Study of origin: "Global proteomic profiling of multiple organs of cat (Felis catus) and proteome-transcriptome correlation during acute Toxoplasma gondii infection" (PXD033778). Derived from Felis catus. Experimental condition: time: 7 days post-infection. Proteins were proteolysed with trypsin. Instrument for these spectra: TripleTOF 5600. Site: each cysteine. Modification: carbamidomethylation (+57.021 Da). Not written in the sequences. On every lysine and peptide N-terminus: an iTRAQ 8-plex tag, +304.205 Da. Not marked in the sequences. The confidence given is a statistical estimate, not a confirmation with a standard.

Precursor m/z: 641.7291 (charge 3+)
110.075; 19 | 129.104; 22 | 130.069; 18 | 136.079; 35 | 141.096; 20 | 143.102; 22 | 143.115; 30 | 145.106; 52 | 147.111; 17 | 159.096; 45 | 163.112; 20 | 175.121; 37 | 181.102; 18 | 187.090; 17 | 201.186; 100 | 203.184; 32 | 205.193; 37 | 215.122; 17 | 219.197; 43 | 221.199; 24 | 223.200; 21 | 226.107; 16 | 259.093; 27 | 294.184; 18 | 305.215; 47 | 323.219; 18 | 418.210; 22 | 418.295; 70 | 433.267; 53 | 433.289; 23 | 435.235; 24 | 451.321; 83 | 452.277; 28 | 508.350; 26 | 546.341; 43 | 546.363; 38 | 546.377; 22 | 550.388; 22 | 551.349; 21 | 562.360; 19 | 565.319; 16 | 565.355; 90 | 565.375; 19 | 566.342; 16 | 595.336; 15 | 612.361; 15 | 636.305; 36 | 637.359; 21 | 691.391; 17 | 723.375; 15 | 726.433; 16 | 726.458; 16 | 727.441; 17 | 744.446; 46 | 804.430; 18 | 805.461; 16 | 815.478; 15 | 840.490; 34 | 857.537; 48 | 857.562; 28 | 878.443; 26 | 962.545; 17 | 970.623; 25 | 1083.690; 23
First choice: QLPTLILFQGGK (almost certain)
PTMs: only the fixed ones
Formula: C76[13C]14H151N21[15N]2O22
Theoretical neutral mass: 1922.1814 Da
Matched intensity: 25%
Backbone bonds with an ion: 8 of 11
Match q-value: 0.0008
Measured neutral mass: 1922.165 Da
Residues the ladder does not order: P3-T4, F8-Q9
Annotation: y1 = 451.321; y3 = 565.355; y5 = 840.490; b1 = 433.267; b2 = 546.363; b4 = 744.446; b5 = 857.537; b6 = 970.623; b7 = 1083.690; b4-H2O = 726.433; b4-NH3 = 727.441